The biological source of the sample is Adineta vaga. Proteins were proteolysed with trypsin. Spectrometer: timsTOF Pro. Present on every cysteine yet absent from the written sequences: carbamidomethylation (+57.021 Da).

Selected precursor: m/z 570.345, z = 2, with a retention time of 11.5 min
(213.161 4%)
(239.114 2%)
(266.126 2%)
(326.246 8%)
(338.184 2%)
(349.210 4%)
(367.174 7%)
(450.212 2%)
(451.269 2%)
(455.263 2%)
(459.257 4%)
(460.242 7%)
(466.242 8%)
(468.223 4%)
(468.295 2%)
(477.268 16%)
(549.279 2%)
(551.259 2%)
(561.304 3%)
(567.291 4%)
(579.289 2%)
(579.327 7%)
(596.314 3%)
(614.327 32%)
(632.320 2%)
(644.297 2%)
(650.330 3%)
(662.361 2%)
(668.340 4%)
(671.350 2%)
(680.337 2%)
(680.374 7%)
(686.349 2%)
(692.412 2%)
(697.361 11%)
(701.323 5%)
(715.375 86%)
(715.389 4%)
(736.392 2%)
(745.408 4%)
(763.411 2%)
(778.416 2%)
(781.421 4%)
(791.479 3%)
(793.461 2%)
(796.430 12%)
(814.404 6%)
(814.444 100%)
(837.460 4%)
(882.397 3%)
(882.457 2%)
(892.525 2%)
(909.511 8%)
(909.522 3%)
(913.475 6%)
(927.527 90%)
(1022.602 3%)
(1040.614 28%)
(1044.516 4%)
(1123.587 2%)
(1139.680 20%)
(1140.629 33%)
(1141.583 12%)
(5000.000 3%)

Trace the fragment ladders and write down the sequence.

At charge 2+, a precursor m/z of 570.345 gives a neutral mass of 1138.675 Da.

The y series goes from the C-terminus, and its starting value is water plus a proton (19.018):
y? 349.210: +330.192 = an open gap
y? 477.268: +128.058 = Q
y? 614.327: +137.059 = H
y? 715.375: +101.048 = T
y? 814.444: +99.069 = V
y? 927.527: +113.083 = L/I
y? 1040.614: +113.087 = L/I
Spacing between the final y ion and MH+: 99.07 = V

The b-ion series, read from the N-terminus, with a start of 1.007 (one proton):
b2 213.161: +212.154 = perhaps L/I + V (order unknown)
b3 326.246: +113.085 = L/I
b? 791.479: +465.233 = an open gap
b? 892.525: +101.046 = T
From the last b ion to the whole peptide (MH+, less water): 229.15 = perhaps K + T (order unknown)

Putting the steps together: VLLVTHQT[229.15]. This is not a full sequence. Read L as L or I.

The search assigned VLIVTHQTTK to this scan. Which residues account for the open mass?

229.15 = TK (calculated 229.143)
Whole peptide: calculated 1138.671 Da, measured 1138.675.

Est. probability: 99%
Peak identities: b(2) 213.161, TH internal 239.114, HQ internal 266.126, b(3) 326.246, VTH internal 338.184, y(3) 349.210, THQ internal 367.174, IVTH internal 451.269, y(8)-H2O²⁺ 455.263, y(4)-H2O 459.257, y(4)-NH3 460.242, VTHQ internal 466.242, THQT internal 468.223, y(4) 477.268, y(5)-H2O 596.314, y(5) 614.327, y(6)-H2O 697.361, y(6) 715.375, b(7) 791.479, y(7)-H2O 796.430, y(7) 814.444, b(8) 892.525, y(8)-H2O 909.511, y(8) 927.527, y(9)-H2O 1022.602, y(9) 1040.614, precursor 1139.680